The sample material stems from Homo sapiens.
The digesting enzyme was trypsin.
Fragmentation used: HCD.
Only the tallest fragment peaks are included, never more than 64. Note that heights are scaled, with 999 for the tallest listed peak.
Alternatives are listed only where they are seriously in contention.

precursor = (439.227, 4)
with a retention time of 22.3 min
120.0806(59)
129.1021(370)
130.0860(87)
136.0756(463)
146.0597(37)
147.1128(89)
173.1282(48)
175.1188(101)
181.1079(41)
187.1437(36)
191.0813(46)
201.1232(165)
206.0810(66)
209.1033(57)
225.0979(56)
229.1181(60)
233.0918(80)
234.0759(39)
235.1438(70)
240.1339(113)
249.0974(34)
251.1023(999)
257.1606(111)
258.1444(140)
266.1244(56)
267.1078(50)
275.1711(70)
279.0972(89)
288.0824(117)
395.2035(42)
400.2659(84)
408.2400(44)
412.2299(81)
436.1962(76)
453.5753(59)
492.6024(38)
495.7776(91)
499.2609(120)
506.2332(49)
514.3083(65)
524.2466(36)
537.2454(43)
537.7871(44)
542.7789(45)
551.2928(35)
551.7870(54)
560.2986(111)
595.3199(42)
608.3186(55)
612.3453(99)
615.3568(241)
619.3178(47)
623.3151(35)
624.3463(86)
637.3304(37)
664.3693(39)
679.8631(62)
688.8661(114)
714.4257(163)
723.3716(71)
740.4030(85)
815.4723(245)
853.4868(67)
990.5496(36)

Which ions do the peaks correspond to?
147.1128 (y1), 275.1711 (y2), 412.2299 (y3), 499.2609 (y4), 612.3453 (y5), 740.4030 (y6), 853.4868 (y7), 990.5496 (y8), 495.7776 (y8^2), 560.2986 (y9^2), 624.3463 (y10^2), 688.8661 (y11^2), 492.6024 (y12^3), 279.0972 (b2), 129.1021 (y1-H2O), 130.0860 (y1-NH3), 257.1606 (y2-H2O), 258.1444 (y2-NH3), 395.2035 (y3-NH3), 595.3199 (y5-NH3), 723.3716 (y6-NH3), 551.2928 (y9-H2O^2), 551.7870 (y9-NH3^2), 679.8631 (y11-H2O^2), 619.3178 (b10-H2O^2), 251.1023 (a2), 173.1282 (int(LS-CO)), 201.1232 (int(LS)), 225.0979 (int(SH)), 229.1181 (int(VE)), 249.0974 (int(EH-H2O)), 266.1244 (int(HQ)), 267.1078 (int(EH)), 524.2466 (int(EKEH)), 136.0756 (immonium Y)

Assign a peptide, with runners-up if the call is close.
DYVEKEHLQLSHQK
Confidence in the match: 99%